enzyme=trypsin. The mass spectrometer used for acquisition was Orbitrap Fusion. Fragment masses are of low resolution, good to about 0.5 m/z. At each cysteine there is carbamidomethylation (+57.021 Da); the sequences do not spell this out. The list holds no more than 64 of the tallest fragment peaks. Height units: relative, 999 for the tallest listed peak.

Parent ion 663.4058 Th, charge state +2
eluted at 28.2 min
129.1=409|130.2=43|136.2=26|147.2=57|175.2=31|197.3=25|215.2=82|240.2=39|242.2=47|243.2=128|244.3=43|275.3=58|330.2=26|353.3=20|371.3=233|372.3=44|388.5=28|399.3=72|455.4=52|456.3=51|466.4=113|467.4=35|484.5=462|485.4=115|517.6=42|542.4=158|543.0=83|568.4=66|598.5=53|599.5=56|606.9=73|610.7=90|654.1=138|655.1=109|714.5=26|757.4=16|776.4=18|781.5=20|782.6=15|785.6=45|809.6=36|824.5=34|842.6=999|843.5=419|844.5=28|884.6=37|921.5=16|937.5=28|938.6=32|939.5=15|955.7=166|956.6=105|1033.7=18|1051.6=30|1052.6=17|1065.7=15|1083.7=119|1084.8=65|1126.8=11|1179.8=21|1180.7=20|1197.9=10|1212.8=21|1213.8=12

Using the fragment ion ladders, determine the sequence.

Precursor m/z 663.4058, charge 2+, neutral mass 1324.797 Da.

y series from the C-terminal end, starting value H2O + H+ (19.018):
y1 147.2: +128.2 = K/Q
y2 275.3: +128.1 = K/Q
y3 388.5: +113.2 = L/I
y 842.6: +454.1 = a gap of unknown composition
y 955.7: +113.1 = L/I
y 1083.7: +128.0 = K/Q
y 1212.8: +129.1 = E
How far from the last y ion to MH+? 113.0 = L/I

b ions, from the N-terminus, starting at a proton (1.007):
b2 243.2: +242.2 = perhaps E + L/I, or K/Q + N (order unknown)
b4 484.5: +241.3 = perhaps K/Q + L/I (order unknown)
b 809.6: +325.1 = a gap of unknown composition
b 938.6: +129.0 = E
b 1051.6: +113.0 = L/I
b 1179.8: +128.2 = K/Q
From: last b ion; to: whole peptide (MH+ - H2O); difference: 128.0 = K/Q

Result: LE(K/Q)L<gap 325.1>EL(K/Q)(K/Q), incomplete where a mass is shown. Any L could be I.

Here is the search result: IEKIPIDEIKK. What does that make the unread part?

325.1 = PID (calculated 325.164)
Calculated mass 1324.797 Da; observed 1324.797 Da.

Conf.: high, 99%
Annotation: 147.2 (y1 +K), 275.3 (y2 +K), 388.5 (y3 +I), 842.6 (y7), 955.7 (y8 +I), 1083.7 (y9 +K), 542.4 (y9^2+), 1212.8 (y10 +E), 606.9 (y10^2+), 243.2 (b2 +IE), 484.5 (b4 +KI), 809.6 (b7 +PID), 938.6 (b8 +E), 1051.6 (b9 +I), 1179.8 (b10 +K), 129.1 (y1-H2O), 824.5 (y7-H2O), 937.5 (y8-H2O), 1065.7 (y9-H2O), 353.3 (b3-H2O), 466.4 (b4-H2O), 1033.7 (b9-H2O), 215.2 (a2), 371.3 (b3 or y3-NH3), 654.1 (precursor-H2O^2+), 485.4 (b4 isotope), 843.5 (y7 isotope), 939.5 (b8 isotope), 956.6 (y8 isotope), 1052.6 (b9 isotope), 1084.8 (y9 isotope), 1213.8 (y10 isotope)